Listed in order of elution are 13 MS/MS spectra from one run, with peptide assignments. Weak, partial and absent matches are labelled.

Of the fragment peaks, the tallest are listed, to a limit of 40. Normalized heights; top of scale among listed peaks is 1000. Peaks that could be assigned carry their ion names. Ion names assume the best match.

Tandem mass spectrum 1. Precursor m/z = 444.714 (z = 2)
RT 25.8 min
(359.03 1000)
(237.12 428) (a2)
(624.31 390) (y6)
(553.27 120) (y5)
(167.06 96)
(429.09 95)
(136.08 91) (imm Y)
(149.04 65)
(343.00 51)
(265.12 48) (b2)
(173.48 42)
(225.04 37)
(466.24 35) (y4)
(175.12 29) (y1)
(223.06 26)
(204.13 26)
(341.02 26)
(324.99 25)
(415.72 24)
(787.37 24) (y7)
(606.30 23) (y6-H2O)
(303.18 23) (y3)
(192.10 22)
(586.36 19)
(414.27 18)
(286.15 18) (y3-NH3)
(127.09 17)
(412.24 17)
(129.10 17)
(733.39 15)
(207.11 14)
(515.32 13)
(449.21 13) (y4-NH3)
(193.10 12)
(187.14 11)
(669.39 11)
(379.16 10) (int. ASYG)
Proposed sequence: TYASYGAR
Confidence: 99%
Modified residues: none | Explained intensity: 42% | Bond coverage: 6 of 7

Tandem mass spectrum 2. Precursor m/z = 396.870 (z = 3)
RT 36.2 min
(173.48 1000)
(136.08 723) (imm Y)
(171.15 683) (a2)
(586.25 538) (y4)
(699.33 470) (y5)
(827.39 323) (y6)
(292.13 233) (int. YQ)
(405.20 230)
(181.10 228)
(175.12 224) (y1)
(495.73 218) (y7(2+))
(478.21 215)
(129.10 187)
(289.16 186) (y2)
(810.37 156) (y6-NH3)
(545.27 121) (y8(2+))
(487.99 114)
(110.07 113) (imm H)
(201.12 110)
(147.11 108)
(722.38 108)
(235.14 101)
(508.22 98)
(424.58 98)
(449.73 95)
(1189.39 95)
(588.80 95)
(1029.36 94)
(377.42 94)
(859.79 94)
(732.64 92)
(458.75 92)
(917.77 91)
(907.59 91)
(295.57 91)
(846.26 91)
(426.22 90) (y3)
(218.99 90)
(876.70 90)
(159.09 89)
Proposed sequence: VVYQLC[Carbamidomethyl]HNR
Confidence: 99%
Modified residues: carbamidomethylation on C6 | Explained intensity: 51% | Bond coverage: 8 of 8

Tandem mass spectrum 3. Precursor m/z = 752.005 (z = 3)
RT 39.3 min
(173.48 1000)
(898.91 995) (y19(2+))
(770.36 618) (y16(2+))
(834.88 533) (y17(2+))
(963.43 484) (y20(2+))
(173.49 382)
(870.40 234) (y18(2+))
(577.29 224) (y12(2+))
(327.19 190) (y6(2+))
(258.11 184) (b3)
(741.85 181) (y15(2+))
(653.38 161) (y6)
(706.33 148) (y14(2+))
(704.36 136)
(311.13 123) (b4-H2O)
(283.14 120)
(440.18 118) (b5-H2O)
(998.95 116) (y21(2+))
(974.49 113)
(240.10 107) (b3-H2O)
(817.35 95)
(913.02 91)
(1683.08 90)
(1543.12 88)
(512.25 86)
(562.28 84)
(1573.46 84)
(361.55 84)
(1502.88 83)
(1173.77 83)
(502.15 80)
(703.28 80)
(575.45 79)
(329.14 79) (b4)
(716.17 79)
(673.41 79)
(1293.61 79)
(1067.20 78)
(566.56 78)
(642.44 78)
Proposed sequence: EGAAEGAEGAEEGAAGEDGARPPR
Confidence: 90%
Modified residues: none | Explained intensity: 57% | Bond coverage: 10 of 23

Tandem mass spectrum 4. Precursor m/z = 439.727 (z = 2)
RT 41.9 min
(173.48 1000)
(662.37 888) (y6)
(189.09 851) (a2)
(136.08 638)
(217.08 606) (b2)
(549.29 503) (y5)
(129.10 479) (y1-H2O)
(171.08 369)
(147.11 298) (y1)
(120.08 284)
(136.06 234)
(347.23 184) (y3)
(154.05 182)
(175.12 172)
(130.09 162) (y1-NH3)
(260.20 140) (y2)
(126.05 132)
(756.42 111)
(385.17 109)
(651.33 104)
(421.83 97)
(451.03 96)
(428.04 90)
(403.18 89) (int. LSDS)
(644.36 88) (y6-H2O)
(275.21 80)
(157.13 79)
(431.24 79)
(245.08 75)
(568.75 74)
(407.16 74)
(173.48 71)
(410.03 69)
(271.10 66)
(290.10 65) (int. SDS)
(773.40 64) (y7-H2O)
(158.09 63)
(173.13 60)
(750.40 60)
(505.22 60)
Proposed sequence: SELSDSLK
Confidence: 99%
Modified residues: none | Explained intensity: 49% | Bond coverage: 5 of 7

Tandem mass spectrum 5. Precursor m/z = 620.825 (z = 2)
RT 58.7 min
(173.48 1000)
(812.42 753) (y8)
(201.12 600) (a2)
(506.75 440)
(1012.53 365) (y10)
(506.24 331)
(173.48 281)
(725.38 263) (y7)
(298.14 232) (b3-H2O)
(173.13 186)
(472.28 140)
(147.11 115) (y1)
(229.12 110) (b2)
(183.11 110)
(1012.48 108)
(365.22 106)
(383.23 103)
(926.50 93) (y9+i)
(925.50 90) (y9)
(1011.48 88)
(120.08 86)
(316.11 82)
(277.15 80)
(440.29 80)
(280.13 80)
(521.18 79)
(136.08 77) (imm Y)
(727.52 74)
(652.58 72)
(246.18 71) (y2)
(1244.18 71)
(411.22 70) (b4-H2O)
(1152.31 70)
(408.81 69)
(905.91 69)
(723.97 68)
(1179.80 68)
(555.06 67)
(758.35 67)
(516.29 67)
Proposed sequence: EVSISGTYSAVK
Confidence: 99%
Modified residues: none | Explained intensity: 41% | Bond coverage: 6 of 11

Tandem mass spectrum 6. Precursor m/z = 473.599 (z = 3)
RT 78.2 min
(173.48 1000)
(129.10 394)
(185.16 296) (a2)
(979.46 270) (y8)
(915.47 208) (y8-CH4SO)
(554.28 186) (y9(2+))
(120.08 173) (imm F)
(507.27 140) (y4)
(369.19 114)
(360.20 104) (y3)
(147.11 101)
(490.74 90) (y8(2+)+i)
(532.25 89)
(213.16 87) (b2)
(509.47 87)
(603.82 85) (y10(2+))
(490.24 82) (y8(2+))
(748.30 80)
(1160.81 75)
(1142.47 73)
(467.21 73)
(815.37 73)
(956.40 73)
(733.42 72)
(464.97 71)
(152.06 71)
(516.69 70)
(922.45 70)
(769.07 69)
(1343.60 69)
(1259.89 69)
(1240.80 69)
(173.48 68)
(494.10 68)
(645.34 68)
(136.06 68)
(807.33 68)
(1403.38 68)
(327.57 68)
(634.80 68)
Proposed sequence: LVVKPDM[Oxidation]LFGQR
Confidence: 90%
Modified residues: oxidation on M7 | Explained intensity: 34% | Bond coverage: 5 of 11

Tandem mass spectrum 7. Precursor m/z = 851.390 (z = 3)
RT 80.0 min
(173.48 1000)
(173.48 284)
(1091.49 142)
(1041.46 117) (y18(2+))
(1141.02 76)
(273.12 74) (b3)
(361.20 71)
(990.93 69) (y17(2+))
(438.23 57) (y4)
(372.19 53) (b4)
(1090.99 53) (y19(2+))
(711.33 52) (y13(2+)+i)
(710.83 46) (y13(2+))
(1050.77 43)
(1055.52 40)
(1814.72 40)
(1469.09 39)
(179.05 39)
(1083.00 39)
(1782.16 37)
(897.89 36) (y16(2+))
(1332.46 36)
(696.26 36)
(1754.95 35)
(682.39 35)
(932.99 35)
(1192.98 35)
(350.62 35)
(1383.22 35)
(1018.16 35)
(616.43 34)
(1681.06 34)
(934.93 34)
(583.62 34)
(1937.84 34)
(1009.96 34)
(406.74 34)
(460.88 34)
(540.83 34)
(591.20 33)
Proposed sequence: SGQVVTWVC[Carbamidomethyl]DPM[Oxidation]HGNTETVSGFK
Confidence: 90%
Modified residues: carbamidomethylation on C9 and oxidation on M12 | Explained intensity: 18% | Bond coverage: 7 of 22

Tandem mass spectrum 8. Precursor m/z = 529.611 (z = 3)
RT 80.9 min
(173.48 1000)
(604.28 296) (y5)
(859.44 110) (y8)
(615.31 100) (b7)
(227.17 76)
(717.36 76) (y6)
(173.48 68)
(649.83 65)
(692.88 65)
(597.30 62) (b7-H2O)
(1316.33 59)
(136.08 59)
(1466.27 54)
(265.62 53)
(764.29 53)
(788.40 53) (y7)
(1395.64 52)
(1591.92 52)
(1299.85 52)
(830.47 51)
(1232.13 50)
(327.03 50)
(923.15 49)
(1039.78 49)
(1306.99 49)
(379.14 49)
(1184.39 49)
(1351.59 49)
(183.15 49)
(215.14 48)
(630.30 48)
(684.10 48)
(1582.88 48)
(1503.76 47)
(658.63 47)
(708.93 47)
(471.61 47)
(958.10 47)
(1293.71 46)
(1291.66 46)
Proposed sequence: NSGAAITIAALPC[Carbamidomethyl]AEK
Confidence: 90%
Modified residues: carbamidomethylation on C13 | Explained intensity: 20% | Bond coverage: 5 of 15

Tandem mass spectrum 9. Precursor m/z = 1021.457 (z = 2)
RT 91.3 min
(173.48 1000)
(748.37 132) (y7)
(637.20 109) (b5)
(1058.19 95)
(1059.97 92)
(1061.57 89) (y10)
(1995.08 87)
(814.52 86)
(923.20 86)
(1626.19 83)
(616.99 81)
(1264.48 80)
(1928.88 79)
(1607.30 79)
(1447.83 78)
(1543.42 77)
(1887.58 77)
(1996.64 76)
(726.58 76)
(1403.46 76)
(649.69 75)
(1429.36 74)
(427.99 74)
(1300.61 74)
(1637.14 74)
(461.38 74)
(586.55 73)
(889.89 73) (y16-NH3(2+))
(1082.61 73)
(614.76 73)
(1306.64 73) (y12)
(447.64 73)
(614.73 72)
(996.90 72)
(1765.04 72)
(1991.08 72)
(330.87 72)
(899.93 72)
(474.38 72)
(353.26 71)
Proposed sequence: VM[Oxidation]DC[Carbamidomethyl]DVNMSIIGDGC[Carbamidomethyl]VIK
Confidence: 60%

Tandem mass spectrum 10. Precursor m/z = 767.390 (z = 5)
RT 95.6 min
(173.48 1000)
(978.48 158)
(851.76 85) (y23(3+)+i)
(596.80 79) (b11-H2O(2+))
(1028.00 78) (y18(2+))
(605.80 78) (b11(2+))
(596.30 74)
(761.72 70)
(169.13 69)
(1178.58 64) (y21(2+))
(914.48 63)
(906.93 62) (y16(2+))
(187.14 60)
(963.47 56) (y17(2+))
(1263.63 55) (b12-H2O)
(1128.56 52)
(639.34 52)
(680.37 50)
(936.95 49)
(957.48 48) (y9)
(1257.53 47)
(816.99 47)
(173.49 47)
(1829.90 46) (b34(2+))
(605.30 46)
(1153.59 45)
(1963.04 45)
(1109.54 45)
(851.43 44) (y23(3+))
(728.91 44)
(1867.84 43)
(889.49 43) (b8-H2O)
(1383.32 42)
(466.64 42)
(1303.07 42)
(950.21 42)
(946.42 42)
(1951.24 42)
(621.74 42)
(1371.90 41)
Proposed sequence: SLQHVQTIDTSAPVTSIEISFDQQHITTAEGSHVR
Confidence: 60%

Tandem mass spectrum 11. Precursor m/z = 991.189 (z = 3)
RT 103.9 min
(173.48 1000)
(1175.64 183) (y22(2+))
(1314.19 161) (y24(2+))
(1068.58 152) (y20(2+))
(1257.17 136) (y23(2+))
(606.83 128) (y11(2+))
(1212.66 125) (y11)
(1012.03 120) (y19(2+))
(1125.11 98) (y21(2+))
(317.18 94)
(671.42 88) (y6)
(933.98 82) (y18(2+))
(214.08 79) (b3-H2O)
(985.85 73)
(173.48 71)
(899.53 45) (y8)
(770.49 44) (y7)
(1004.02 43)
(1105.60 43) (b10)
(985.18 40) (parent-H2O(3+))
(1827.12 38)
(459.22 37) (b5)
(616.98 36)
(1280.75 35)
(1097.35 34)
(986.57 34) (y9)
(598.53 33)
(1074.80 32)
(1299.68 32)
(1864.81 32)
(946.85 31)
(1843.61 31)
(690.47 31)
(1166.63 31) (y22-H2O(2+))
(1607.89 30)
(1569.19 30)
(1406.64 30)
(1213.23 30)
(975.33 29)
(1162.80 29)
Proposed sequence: SSGINYTIIRPGGLSNEPESEVGNVILR
Confidence: 90%
Modified residues: none | Explained intensity: 47% | Bond coverage: 12 of 27

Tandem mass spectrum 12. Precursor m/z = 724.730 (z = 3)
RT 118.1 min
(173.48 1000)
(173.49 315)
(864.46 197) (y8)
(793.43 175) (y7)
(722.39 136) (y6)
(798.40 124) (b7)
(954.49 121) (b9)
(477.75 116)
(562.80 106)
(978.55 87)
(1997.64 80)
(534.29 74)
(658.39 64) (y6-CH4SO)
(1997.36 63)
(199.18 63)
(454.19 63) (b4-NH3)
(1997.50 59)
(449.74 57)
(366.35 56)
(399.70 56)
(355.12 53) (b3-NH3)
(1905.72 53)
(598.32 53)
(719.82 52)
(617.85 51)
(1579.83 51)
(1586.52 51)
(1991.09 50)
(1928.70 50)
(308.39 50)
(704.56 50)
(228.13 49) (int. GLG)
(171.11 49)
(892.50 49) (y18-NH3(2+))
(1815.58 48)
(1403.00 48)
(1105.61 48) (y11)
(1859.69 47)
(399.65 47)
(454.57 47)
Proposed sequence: QQDVIDVVGLGAIAAPM[Oxidation]FALK
Confidence: 90%
Modified residues: oxidation on M17 | Explained intensity: 27% | Bond coverage: 6 of 20

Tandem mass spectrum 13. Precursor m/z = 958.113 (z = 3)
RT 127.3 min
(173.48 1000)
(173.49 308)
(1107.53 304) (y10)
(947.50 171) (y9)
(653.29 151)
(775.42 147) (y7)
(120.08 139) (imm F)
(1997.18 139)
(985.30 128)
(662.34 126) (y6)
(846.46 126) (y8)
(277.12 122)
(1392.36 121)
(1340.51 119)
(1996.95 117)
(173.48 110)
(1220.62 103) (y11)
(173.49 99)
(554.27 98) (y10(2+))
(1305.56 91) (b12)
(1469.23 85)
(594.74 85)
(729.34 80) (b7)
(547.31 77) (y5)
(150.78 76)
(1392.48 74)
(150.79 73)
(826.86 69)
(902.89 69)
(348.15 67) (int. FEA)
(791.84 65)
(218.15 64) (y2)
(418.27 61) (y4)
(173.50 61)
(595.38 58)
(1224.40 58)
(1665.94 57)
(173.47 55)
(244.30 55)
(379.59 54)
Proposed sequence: VDIDGTQSM[Oxidation]QDVFEAIC[Carbamidomethyl]TALDETVAK
Confidence: 90%
Modified residues: oxidation on M9 and carbamidomethylation on C17 | Explained intensity: 33% | Bond coverage: 11 of 25

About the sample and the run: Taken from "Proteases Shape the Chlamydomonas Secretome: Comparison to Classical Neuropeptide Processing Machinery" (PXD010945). The sample comes from Chlamydomonas reinhardtii. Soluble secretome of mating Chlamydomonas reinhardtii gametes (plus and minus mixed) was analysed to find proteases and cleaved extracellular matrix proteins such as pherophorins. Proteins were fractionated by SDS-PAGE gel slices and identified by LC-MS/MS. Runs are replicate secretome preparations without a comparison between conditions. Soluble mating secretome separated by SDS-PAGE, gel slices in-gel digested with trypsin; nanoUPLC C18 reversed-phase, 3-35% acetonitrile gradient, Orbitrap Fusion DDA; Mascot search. Sample conditions: material: soluble secretome of mating gametes; extract: SDS-PAGE gel slice, tryptic digest. enzyme=trypsin. Peptides were fragmented with HCD and the spectra were recorded on Orbitrap Fusion.